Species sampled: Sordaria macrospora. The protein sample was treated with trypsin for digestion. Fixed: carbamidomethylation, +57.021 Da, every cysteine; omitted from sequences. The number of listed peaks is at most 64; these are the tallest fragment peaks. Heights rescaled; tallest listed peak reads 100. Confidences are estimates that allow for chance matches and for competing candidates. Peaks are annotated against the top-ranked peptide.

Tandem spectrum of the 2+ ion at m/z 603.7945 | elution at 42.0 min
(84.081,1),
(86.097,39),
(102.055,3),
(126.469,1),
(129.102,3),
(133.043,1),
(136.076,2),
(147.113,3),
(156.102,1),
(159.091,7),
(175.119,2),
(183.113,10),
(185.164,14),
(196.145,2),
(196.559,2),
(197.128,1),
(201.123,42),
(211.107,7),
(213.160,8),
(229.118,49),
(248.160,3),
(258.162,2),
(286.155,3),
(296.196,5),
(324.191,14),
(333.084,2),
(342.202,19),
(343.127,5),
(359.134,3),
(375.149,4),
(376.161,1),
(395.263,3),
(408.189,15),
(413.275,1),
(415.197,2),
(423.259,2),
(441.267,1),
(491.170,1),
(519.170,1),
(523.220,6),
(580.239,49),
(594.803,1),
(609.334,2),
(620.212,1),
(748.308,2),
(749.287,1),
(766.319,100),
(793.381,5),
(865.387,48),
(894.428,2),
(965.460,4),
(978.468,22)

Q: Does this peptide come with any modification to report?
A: No reportable modification.

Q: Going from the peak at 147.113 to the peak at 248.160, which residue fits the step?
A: The separation is 101.047, consistent with threonine (T) at residue mass 101.048.

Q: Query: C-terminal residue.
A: Lysine (K).

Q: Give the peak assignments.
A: 147.113 y1 +K | 248.160 y2 +T | 408.189 y3 +C | 523.220 y4 +D | 580.239 y5 +G | 766.319 y6 +W | 865.387 y7 +V | 978.468 y8 +I | 229.118 b2 +EV | 342.202 b3 +I | 441.267 b4 +V | 129.102 y1-H2O | 748.308 y6-H2O | 749.287 y6-NH3 | 375.149 y6-NH3++ | 211.107 b2-H2O | 324.191 b3-H2O | 423.259 b4-H2O | 609.334 b5-H2O | 102.055 a1 | 201.123 a2 | 413.275 a4 | 185.164 int. VI-CO | 213.160 int. VI | 258.162 int. VW-CO | 286.155 int. VW | 333.084 int. GDC | 359.134 int. WGD | 84.081 imm. K-NH3 | 86.097 imm. L/I | 133.043 imm. C(cam) | 159.091 imm. W

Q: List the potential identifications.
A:
1. EVIVWGDCTK (confident)